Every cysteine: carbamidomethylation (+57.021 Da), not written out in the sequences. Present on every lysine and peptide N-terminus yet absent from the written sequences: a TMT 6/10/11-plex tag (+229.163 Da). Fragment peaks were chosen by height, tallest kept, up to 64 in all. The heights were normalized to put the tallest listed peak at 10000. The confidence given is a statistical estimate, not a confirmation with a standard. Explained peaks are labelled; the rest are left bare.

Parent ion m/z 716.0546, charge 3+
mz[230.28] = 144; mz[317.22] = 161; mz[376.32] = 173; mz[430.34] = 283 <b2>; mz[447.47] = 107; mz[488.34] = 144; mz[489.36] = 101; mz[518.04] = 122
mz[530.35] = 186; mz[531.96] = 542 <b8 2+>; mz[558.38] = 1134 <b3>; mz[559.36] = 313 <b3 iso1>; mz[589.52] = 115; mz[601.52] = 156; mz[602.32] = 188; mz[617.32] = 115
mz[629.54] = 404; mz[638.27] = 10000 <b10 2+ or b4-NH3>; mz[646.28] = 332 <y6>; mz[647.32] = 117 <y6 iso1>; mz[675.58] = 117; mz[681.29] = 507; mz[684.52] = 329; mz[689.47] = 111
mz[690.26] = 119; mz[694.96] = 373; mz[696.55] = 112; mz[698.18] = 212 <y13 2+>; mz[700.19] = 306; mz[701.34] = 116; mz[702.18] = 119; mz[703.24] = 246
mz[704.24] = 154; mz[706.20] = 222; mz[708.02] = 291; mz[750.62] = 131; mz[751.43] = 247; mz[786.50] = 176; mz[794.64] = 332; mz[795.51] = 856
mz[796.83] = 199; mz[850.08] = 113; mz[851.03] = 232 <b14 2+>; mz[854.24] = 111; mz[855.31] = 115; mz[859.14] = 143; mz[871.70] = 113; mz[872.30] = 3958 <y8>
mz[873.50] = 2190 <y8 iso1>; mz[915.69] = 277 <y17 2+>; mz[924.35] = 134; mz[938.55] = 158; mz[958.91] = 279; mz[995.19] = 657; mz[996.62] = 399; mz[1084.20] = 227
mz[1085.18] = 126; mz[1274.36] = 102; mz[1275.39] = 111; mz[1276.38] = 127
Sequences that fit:
* SLQPPPGRPDPELSSSPR	90%
Elemental formula: C90[13C]4H153N26[15N]O30
Monoisotopic mass: 2145.1381 Da
Explained intensity: 66%
Bonds covered: 8 of 17
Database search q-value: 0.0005
Species: Homo sapiens
Measured neutral mass: 2145.142 Da
Residues the ladder does not order: P6-R8, P9-D10, P11-E12, L13-S14, S15-R18

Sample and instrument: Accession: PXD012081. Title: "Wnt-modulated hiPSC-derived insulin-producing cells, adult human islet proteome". Organism of origin: Homo sapiens. Sample conditions: run type: fraction series; material: hiPSC-derived pancreatic endocrine cells and adult pancreatic islets (mixed in TMT pool); extract: basic pH reversed-phase peptide fraction. Peptides were generated by digestion with trypsin. Spectra were acquired by CID fragmentation; the instrument was Orbitrap Fusion. Fragment m/z values are accurate only to about 0.5.